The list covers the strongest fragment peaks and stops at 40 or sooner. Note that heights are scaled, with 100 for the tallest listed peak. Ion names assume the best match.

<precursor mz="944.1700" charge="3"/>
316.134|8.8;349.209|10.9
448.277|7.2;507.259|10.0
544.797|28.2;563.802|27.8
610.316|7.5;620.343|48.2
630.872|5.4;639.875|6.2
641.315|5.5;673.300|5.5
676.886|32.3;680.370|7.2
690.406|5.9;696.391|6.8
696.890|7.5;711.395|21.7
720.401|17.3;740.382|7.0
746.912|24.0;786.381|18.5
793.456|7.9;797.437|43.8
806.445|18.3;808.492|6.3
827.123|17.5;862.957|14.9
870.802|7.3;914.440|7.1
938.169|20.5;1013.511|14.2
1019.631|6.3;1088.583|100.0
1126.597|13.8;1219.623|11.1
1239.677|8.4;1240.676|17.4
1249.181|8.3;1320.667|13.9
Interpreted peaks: {"349.209": "y3 +TTK", "448.277": "y4 +V", "690.406": "y6 +LE", "1088.583": "y10", "544.797": "y10++", "1219.623": "y11 +M", "610.316": "y11++", "1320.667": "y12 +T", "1249.181": "y23++", "673.300": "b6", "786.381": "b7 +I", "914.440": "b8 +Q", "1013.511": "b9 +V", "1126.597": "b10 +I", "1239.677": "b11 +L", "1240.676": "y23-NH3++", "316.134": "b3-H2O", "938.169": "precursor-H2O+++", "641.315": "int. PSDVLE", "680.370": "int. PQNIQV"}
Top hit: TTMPQNIQVILLSATMPSDVLEVTTK
Match confidence: firm, 99%
Lower-ranked matches: none
Chemical formula: C123H212N30O41S2; Theoretical neutral mass: 2829.4868 Da; Error: +0.5 ppm; Backbone bonds with an ion: 13 of 25

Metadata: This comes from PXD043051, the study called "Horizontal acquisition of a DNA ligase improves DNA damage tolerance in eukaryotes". Sample origin: Adineta vaga. Soluble protein extraction by Dounce lysis, dialysis, FASP tryptic digestion, nanoUHPLC (C18 25 cm) on timsTOF Pro (Bruker) nanoLC-MS/MS. Conditions of this sample: material: whole animal soluble protein extract. The protease used was trypsin. The peptides were measured on timsTOF Pro.